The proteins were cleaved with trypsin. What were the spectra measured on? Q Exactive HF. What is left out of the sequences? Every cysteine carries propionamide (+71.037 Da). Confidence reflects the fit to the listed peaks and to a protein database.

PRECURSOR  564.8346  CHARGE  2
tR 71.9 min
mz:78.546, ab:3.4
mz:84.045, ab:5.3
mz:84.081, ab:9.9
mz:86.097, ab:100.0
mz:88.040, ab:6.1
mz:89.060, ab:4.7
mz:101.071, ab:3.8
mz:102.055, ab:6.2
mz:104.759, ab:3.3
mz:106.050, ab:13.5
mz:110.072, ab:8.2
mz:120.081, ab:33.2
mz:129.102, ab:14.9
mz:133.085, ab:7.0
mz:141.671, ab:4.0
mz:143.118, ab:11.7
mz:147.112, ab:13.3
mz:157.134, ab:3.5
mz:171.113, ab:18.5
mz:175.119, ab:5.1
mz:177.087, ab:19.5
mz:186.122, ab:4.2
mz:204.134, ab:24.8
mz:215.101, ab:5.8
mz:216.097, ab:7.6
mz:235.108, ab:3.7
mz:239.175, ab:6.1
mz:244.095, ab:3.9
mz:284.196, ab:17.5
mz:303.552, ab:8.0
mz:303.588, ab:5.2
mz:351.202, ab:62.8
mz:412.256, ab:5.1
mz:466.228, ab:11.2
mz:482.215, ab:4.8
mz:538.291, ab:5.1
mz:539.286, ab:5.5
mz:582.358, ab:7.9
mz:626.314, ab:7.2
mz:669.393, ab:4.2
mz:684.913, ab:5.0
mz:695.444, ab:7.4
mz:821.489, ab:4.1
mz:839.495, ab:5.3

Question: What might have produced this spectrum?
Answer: {"VAIIGAGISGLAS": "secure"}

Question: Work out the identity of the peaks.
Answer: 86.097 (immonium L/I) | 88.040 (y1-H2O) | 106.050 (y1) | 143.118 (a2) | 171.113 (b2) | 177.087 (y2) | 284.196 (b3) | 582.358 (b7) | 695.444 (b8) | 821.489 (b10-H2O) | 839.495 (b10)

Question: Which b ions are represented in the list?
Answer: b2, b3, b7, b8 and b10.

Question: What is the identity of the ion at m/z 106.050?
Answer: m/z 106.050 corresponds to y1, i.e. the last residue (S), charge 1+.

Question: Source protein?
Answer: Flavin-containing monooxygenase 3 (FMO3, Q8HYJ9), residues 5 to 17.